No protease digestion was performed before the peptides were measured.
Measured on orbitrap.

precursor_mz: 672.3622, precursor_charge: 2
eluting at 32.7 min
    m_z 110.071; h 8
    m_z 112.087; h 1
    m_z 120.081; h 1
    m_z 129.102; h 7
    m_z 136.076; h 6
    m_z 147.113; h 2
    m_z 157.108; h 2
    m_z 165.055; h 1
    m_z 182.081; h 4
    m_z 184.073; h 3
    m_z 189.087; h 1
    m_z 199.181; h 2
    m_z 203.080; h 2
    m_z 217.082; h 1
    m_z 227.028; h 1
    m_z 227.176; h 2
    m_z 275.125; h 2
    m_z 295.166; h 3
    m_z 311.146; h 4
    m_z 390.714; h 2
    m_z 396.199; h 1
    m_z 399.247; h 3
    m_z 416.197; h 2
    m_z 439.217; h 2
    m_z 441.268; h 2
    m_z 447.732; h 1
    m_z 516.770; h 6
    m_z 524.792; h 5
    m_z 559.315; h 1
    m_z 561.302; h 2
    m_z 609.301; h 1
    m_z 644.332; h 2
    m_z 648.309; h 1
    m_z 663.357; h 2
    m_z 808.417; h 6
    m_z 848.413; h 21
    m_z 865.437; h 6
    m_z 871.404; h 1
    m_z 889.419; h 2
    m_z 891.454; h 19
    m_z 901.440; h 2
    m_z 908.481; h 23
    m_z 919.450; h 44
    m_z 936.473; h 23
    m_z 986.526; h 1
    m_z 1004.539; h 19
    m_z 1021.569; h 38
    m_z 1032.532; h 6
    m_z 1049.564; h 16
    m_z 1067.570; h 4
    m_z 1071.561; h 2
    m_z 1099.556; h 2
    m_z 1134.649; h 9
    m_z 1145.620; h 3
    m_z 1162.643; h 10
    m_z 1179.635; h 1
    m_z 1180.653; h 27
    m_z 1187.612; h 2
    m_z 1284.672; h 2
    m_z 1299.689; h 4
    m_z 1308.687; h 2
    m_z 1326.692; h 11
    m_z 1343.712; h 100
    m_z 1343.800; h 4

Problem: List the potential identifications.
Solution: RQRHTEGAILY
Confidence in the match: secure
Close rivals: nothing close

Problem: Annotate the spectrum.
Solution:
110.071  imm H
112.087  imm R-NH3
136.076  imm Y
182.081  y1
295.166  y2
396.199  b6-NH3++
441.268  b3
516.770  b9-NH3++
561.302  b4-NH3
663.357  precursor-H2O++
808.417  b6
848.413  b7-NH3
865.437  b7
908.481  a8
919.450  b8-NH3
936.473  b8
1021.569  a9
1032.532  b9-NH3
1049.564  b9
1134.649  a10
1145.620  b10-NH3
1162.643  b10
1187.612  y10
1343.712  precursor

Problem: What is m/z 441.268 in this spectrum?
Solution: The annotation at m/z 441.268 is b3, which stands for the first 3 residues (RQR), charge 1+.